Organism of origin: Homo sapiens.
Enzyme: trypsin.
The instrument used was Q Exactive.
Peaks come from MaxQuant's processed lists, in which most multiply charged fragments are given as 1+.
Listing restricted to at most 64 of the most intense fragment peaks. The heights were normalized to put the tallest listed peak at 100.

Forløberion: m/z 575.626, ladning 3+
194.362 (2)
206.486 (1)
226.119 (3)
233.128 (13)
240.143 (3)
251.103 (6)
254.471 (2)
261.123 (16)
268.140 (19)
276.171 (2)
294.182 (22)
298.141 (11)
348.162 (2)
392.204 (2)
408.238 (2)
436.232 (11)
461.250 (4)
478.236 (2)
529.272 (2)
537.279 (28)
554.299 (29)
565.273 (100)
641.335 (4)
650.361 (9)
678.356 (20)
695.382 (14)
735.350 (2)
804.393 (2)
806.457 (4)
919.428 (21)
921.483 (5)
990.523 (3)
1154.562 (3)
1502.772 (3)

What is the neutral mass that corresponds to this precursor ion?
Multiplying (m/z − 1.00728) by 3 gives a neutral mass of 1723.856 Da.

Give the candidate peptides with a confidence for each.
  (pyro)-QRPAEIKDYSPYFK (high)

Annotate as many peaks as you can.
mz,ion
233.128,internal PY-CO
240.143,a2
251.103,internal YS
261.123,internal PY
268.140,b2
276.171,y2-H2O
294.182,y2
298.141,internal PAE
348.162,b3-NH3
408.238,a4
436.232,b4
461.250,b8++
537.279,y4-NH3
554.299,y4
565.273,b5
641.335,y5
650.361,a6
678.356,b6
804.393,y6
806.457,b7
919.428,y7
921.483,b8
1154.562,b10-NH3